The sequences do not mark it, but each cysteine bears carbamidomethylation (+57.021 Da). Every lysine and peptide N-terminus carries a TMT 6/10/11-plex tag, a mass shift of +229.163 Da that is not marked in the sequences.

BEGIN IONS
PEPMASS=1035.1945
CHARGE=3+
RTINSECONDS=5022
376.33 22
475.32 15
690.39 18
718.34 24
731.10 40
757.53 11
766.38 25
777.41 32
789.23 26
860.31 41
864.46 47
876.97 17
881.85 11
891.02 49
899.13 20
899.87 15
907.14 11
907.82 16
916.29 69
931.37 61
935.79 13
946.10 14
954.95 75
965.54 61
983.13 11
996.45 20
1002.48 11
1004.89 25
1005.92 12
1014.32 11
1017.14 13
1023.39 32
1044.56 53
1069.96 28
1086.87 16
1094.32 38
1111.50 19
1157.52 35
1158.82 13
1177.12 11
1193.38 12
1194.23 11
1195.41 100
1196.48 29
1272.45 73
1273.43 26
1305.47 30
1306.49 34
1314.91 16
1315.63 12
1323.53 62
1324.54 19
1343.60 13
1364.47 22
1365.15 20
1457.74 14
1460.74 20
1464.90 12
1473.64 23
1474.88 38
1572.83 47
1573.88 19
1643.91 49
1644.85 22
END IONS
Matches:
#1 CSLQAAAILDANDAHQTETSSSQVK - confident
PTMs: only the fixed ones | Calculated monoisotopic mass: 3102.5657 Da | Cleavages seen: 20 of 24 | Species: Homo sapiens | Precursor neutral mass: 3102.562 Da
Peak annotations: y(1) at 376.33, y(2) at 475.32, y(4) at 690.39, b(4) at 718.34, y(11) 2+ at 731.10, y(12) 2+ at 766.38, y(5) at 777.41, b(5) at 789.23, b(6) at 860.31, y(6) at 864.46, b(15)-H2O 2+ at 881.85, b(15) 2+ at 891.02, y(15) 2+ at 916.29, b(7) at 931.37, b(16)-H2O 2+ at 946.10, b(16) 2+ at 954.95, y(7) at 965.54, b(17)-H2O 2+ at 996.45, b(8) at 1044.56, b(18) 2+ at 1069.96, y(18) 2+ at 1086.87, y(8) at 1094.32, b(19)-H2O 2+ at 1111.50, b(9) at 1157.52, y(21) 2+ at 1193.38, y(9) at 1195.41, y(9) isotope at 1196.48, b(10) at 1272.45, b(10) isotope at 1273.43, b(23) 2+ at 1314.91, y(10) at 1323.53, y(10) isotope at 1324.54, b(11) at 1343.60, b(24) 2+ at 1364.47, b(12) at 1457.74, y(11) at 1460.74, b(13) at 1572.83, b(13) isotope at 1573.88, b(14) at 1643.91, b(14) isotope at 1644.85

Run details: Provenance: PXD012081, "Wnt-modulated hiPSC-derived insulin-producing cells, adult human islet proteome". Organism of origin: Homo sapiens. Sample details: run type: fraction series; material: hiPSC-derived pancreatic endocrine cells and adult pancreatic islets (mixed in TMT pool); extract: basic pH reversed-phase peptide fraction. The protein sample was treated with trypsin for digestion. Tandem mass spectra were obtained on Orbitrap Fusion by means of CID fragmentation. Expect fragment mass errors of up to 0.5 m/z.